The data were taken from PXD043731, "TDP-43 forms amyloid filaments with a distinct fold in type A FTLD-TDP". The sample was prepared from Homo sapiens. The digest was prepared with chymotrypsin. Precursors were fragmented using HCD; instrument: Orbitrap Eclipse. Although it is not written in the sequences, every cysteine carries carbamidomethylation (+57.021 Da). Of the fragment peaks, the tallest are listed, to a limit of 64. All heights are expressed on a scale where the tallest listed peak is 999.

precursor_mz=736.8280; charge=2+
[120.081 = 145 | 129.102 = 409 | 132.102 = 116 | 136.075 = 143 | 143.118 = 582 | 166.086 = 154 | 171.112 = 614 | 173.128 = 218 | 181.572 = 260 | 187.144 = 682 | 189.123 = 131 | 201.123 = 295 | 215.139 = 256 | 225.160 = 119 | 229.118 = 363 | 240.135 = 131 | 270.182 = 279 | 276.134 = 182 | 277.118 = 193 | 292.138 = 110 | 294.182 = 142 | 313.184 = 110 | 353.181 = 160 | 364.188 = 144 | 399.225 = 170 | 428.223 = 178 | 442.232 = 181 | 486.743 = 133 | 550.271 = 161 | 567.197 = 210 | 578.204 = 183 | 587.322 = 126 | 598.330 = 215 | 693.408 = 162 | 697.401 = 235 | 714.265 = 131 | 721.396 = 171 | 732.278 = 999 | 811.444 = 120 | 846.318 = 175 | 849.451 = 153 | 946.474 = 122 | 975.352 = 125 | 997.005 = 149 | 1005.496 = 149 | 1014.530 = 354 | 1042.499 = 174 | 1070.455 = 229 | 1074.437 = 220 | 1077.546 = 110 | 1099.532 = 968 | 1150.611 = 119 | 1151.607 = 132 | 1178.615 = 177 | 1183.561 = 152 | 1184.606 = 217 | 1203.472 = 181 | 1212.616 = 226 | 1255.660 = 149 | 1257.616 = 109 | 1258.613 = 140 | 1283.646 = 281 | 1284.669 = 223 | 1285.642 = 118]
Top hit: GIVEVENPGHCDF
Conf.: 0.99
PTMs: only the fixed ones
Elemental formula: C63H93N17O22S
Matched intensity: 29%
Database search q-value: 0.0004
Protein's organism: Homo sapiens
Order taken from the database: G1-I2, P8-G9, H10-D12
Fragment assignments:
* 120.081 = F immonium
* 143.118 = a2
* 166.086 = y1
* 171.112 = b2
* 270.182 = b3
* 399.225 = b4
* 567.197 = PGHCD internal
* 578.204 = y4
* 714.265 = y6-H2O
* 732.278 = y6
* 846.318 = y7
* 975.352 = y8
* 1074.437 = y9
* 1203.472 = y10